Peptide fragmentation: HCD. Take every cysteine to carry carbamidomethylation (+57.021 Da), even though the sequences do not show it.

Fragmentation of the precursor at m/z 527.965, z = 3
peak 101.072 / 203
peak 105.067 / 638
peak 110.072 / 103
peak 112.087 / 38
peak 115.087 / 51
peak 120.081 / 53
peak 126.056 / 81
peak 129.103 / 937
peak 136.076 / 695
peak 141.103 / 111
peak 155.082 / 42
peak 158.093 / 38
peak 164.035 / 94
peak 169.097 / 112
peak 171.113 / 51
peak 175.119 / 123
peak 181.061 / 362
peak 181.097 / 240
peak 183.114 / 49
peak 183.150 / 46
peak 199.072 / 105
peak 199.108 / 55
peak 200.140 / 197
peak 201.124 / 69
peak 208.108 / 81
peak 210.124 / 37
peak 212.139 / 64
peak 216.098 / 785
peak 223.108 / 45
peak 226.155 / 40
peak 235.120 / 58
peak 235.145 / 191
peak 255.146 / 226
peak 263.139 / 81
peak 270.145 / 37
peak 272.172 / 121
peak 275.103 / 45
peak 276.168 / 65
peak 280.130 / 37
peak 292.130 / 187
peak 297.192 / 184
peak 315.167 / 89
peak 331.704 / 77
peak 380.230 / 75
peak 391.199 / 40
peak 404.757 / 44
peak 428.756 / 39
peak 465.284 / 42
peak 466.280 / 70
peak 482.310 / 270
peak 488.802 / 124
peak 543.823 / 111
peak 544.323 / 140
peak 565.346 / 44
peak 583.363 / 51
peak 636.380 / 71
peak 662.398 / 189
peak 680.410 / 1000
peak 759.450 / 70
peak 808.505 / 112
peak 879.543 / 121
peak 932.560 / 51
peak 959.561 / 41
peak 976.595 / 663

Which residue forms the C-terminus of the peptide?
Residue: arginine (R).

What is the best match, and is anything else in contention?
SQVYQPAKPTPLPR
How sure: secure

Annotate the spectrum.
101.072 [imm(Q)], 112.087 [imm(R-NH3)], 136.076 [imm(Y)], 141.103 [int(PA-CO)], 158.093 [y1-NH3], 169.097 [int(PA)], 171.113 [int(PT-CO)], 175.119 [y1], 181.097 [int(PT-H2O)], 199.072 [b2-NH3], 199.108 [int(PT)], 200.140 [int(AK)], 216.098 [b2], 226.155 [int(KP)], 235.145 [int(VY-CO)], 255.146 [y2-NH3], 263.139 [int(VY)], 272.172 [y2], 292.130 [int(YQ)], 297.192 [int(PAK)], 315.167 [b3], 331.704 [y6-H2O^2], 391.199 [int(QVY)], 404.757 [y7^2], 465.284 [y4-NH3], 482.310 [y4], 488.802 [y9^2], 543.823 [y10-H2O^2], 544.323 [y10-NH3^2], 565.346 [y5-H2O], 583.363 [y5], 662.398 [y6-H2O], 680.410 [y6], 808.505 [y7], 879.543 [y8], 959.561 [y9-NH3], 976.595 [y9]

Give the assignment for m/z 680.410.
The ion observed at m/z 680.410 is y6. It represents the last 6 residues (PTPLPR), charge 1+.

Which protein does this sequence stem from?
Palmdelphin (PALMD, Q9NP74), residues 470 to 483.

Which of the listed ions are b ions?
b2 and b3.

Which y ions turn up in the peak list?
y1, y2, y4, y5, y6, y7, y8 and y9.